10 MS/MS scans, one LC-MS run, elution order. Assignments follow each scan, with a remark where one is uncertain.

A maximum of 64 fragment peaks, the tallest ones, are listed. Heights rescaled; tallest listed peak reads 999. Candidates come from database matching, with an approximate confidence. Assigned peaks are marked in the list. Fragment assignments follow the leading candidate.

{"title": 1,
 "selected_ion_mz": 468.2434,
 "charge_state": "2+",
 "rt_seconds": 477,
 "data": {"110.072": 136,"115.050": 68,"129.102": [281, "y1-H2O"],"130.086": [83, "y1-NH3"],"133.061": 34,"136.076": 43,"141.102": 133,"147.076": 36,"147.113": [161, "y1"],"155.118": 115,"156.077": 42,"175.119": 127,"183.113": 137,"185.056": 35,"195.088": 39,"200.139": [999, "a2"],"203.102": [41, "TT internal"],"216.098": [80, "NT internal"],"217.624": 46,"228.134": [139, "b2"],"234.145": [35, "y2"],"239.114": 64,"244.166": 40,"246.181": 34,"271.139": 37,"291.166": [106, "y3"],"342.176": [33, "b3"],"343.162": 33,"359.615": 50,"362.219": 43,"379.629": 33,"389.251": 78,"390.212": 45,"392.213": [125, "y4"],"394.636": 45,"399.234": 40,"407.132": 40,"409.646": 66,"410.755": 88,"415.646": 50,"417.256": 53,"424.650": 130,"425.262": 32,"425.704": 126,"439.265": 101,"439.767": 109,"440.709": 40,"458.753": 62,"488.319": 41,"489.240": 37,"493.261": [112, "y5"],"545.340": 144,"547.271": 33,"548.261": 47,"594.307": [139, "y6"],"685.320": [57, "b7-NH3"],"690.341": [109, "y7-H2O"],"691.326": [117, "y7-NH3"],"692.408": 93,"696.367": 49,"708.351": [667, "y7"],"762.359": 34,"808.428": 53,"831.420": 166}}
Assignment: NINTTTGSK
Estimated confidence: very high
Modified residues: none
Molecular formula: C37H66N12O16
Bond coverage: 7 of 8
From protein: Polyadenylate-binding protein (A0A0F7ST56)
Measured neutral mass: 934.472 Da

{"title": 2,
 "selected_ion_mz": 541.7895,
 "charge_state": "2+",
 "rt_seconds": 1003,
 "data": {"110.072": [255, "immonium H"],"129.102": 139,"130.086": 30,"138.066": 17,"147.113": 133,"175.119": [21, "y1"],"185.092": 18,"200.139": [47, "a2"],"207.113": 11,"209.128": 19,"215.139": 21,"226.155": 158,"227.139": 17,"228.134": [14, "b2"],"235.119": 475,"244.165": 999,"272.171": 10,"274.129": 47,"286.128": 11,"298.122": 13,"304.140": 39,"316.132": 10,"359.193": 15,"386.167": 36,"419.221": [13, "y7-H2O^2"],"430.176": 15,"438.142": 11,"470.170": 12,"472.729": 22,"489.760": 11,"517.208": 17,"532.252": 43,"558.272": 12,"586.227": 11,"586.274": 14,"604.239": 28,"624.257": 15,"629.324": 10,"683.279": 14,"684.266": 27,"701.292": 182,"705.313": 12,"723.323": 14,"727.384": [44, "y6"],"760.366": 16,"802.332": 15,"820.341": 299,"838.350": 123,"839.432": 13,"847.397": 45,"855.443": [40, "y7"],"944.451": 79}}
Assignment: NLQSQSLHR
Estimated confidence: high
Modified residues: none
Molecular formula: C44H75N17O15
Bond coverage: 3 of 8
From protein: Importin-95 (A0A0F7SRJ2)
Measured neutral mass: 1081.564 Da
Further peaks fit a co-eluting peptide: HPSMNGVDPK (2+, m/z 541.26): 147.113: y1 | 235.119: b2 | 244.165: y2 | 359.193: y3 | 624.257: b6 | 629.324: y6 | 723.323: b7 | 760.366: y7 | 838.350: b8 | 847.397: y8 | 944.451: y9

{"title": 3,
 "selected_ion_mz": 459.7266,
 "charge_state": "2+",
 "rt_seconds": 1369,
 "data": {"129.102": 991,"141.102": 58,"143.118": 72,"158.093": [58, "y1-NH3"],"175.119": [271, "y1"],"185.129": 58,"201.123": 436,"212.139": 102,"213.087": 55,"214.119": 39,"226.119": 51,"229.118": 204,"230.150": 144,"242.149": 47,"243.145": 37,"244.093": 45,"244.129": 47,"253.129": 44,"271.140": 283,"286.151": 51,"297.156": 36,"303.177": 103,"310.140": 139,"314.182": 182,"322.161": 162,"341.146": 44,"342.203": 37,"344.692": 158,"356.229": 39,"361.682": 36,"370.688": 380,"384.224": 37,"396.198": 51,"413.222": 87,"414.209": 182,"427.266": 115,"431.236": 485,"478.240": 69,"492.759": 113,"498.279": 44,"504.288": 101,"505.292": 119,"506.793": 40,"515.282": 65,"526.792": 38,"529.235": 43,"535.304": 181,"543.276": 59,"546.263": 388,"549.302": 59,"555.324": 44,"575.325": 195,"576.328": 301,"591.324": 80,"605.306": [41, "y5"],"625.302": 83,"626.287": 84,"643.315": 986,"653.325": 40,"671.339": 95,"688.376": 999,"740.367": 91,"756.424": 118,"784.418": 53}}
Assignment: GNAAEMVAR
Estimated confidence: low
Not ruled out: KDQAGEGGR selected as M+1, very low
Measured neutral mass: 917.439 Da

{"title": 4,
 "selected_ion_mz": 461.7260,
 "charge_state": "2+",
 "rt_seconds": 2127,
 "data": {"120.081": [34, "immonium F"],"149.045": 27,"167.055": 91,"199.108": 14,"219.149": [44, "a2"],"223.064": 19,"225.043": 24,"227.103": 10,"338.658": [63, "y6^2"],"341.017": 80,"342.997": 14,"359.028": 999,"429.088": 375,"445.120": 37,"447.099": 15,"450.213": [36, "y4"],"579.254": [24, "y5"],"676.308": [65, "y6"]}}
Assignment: FVPESMGR
Estimated confidence: high
Modified residues: none
Molecular formula: C40H63N11O12S
Bond coverage: 3 of 7
From protein: Small ribosomal subunit protein eS1 (RPS1, A0A0F7SNW6)
Measured neutral mass: 921.437 Da

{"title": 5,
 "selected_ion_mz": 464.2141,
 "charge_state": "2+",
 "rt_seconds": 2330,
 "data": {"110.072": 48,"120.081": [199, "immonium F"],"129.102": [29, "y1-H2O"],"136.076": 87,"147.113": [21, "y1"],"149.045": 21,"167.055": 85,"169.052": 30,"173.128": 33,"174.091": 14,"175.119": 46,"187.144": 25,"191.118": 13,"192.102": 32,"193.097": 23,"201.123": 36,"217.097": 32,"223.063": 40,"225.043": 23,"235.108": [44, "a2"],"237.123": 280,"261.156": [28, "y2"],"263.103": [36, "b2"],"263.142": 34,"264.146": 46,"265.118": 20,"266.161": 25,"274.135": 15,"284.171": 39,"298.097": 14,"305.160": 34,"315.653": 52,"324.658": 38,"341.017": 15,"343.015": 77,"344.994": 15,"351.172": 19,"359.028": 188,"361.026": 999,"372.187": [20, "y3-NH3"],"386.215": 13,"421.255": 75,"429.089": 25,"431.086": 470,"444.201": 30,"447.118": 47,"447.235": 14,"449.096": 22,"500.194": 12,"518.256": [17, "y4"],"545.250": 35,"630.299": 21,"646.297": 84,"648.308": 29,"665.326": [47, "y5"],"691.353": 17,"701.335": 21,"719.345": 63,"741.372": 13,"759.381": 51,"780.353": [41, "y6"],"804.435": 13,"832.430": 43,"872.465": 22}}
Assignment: FDFEQNK
Estimated confidence: high
Modified residues: none
Molecular formula: C42H58N10O14
Bond coverage: 5 of 6
From protein: 40S ribosomal protein S4 (A0A0F7SUM4)
Measured neutral mass: 926.414 Da
Further peaks fit a co-eluting peptide: TYPPHTNTALLTTC(cam)HK (4+, m/z 464.48): 265.118: b2 | 284.171: y2 | 444.201: y3 | 545.250: y4 | 646.297: y5 | 759.381: y6 | 872.465: y7

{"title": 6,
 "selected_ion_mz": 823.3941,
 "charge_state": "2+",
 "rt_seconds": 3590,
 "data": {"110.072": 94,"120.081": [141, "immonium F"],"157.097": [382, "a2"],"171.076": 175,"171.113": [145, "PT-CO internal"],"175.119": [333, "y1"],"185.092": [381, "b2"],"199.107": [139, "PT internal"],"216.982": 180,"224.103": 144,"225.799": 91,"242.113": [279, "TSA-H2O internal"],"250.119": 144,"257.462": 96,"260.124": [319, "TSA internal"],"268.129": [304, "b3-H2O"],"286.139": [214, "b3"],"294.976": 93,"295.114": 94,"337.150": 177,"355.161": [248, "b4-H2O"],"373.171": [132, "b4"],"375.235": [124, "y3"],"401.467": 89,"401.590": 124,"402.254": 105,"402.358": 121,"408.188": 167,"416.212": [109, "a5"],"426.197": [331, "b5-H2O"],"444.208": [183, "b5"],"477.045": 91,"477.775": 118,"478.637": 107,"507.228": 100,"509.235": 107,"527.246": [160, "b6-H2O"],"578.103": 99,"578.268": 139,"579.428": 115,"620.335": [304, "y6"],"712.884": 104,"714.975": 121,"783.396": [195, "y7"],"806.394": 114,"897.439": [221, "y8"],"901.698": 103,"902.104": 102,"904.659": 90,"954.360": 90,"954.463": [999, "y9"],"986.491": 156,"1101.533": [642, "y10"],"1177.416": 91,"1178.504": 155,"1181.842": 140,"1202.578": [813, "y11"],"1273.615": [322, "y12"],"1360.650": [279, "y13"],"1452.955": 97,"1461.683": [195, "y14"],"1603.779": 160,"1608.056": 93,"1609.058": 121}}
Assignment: SPTSATFGNYGSTSIR
Estimated confidence: very high
Modified residues: none
Molecular formula: C70H108N20O26
Bond coverage: 11 of 15
From protein: Uncharacterized membrane protein, predicted efflux pump (A0A0F7SND8)
Measured neutral mass: 1644.774 Da

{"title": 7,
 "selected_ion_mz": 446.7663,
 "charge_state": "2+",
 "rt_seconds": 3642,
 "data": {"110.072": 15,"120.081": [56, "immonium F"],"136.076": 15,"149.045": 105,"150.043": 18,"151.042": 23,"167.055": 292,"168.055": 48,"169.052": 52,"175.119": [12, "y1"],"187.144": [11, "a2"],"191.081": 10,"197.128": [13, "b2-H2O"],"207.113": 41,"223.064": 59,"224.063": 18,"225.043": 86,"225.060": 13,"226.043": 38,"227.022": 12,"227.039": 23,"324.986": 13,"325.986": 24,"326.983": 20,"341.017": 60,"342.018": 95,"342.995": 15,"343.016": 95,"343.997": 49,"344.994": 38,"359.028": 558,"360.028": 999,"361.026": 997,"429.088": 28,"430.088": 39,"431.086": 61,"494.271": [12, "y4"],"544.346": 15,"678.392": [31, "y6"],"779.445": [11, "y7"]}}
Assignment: LTALFTAR
Estimated confidence: high
Modified residues: none
Molecular formula: C41H69N11O11
Bond coverage: 4 of 7
From protein: Splicing factor 3a, subunit 1 (A0A0F7SI04)
Measured neutral mass: 891.518 Da

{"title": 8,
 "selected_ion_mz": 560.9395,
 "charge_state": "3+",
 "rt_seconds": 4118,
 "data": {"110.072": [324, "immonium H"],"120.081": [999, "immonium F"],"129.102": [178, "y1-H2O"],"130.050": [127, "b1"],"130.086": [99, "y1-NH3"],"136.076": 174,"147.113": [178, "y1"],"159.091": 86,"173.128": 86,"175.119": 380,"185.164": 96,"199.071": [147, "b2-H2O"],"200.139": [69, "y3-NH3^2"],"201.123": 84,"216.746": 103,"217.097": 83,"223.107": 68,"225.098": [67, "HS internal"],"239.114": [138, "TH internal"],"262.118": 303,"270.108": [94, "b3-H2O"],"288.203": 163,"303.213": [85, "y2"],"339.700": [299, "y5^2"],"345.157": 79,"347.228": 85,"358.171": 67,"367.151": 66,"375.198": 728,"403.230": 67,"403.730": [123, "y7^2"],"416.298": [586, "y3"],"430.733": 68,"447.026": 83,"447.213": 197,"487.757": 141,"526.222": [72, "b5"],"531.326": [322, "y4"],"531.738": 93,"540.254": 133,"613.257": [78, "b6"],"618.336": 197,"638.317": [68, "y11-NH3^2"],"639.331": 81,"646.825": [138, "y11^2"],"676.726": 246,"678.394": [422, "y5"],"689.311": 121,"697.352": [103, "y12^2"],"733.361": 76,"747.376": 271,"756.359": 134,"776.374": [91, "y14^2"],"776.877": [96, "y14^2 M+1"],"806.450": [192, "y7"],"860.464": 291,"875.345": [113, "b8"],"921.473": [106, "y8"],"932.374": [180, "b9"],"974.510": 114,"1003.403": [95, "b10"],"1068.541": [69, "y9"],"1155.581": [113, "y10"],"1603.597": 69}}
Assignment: (ac)-SSATHSFDGAFDLRK
Estimated confidence: very high
Modified residues: acetylation on the N-terminus
Molecular formula: C73H109N21O25
Bond coverage: 13 of 14
From protein: Uncharacterized protein (A0A0F7SWZ2)
Measured neutral mass: 1679.797 Da

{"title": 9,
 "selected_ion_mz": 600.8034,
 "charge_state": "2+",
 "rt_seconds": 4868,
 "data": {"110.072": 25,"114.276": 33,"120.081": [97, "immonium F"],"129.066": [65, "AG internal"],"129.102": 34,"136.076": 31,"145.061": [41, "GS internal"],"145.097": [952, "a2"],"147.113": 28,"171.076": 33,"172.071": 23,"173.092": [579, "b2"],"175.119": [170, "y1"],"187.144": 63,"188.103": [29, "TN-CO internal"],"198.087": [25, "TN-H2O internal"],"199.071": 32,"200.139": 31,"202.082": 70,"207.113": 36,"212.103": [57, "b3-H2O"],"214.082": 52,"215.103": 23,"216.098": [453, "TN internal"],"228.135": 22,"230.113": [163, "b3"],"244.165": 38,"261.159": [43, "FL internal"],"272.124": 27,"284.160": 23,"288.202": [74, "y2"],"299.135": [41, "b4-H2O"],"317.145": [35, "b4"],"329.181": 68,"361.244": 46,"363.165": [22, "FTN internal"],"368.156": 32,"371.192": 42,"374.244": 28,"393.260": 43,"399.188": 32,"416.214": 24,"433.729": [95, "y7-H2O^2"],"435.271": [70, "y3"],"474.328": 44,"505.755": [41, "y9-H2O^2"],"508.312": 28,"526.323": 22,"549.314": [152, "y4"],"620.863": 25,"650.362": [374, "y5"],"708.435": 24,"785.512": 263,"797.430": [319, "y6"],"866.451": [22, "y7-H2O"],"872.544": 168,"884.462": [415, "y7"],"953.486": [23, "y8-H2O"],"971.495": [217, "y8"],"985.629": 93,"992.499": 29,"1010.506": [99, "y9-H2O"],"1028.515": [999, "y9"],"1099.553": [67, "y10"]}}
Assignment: TAGSSFTNFLR
Estimated confidence: very high
Modified residues: none
Molecular formula: C53H81N15O17
Bond coverage: 10 of 10
Measured neutral mass: 1199.592 Da

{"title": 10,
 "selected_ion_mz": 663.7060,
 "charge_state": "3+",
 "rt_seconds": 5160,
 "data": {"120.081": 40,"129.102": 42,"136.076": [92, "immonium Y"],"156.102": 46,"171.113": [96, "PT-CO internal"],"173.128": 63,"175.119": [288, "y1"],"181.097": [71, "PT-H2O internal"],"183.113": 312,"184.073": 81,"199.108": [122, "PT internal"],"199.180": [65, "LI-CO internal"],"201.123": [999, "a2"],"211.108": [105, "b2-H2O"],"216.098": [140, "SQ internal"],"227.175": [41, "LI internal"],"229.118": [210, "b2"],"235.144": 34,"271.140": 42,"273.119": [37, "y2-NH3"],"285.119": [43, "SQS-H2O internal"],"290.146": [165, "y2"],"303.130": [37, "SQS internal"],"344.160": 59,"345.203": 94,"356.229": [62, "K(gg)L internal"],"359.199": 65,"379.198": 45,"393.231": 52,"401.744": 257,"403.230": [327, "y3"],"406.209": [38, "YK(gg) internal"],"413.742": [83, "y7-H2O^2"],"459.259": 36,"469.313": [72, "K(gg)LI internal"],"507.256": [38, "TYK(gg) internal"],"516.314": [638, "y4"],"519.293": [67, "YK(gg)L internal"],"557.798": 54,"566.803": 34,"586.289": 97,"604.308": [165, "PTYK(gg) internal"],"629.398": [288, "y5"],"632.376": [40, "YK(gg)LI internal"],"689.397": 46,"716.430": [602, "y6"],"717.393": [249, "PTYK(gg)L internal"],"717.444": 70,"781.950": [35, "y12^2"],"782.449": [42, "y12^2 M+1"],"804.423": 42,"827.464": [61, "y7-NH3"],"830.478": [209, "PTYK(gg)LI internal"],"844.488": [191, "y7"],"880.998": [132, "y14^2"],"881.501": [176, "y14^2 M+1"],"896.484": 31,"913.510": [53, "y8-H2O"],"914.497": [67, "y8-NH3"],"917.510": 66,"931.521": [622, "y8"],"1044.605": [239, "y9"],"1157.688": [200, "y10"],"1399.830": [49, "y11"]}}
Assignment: EVPTYK(gg)LISQSILIDR
Estimated confidence: very high
Modified residues: a diglycine remnant of ubiquitin on K6
Molecular formula: C89H149N23O28
Bond coverage: 13 of 15
From protein: 40S ribosomal protein S25 (A0A0F7STQ1)
Measured neutral mass: 1988.096 Da

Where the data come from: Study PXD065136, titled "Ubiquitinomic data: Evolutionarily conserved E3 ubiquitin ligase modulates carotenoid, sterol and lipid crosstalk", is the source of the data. Sample source (organism): Phaffia rhodozyma. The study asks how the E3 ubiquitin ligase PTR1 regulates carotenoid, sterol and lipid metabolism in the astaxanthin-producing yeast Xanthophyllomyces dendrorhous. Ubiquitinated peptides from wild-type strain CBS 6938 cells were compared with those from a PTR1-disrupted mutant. Recorded for this sample: strain: CBS 6938; genotype: wild type; material: cells; time: 12 h culture; extract: K-ε-GG ubiquitin remnant peptide enrichment. Protease for the digest: trypsin. How were the spectra acquired? On Q Exactive HF-X, using HCD.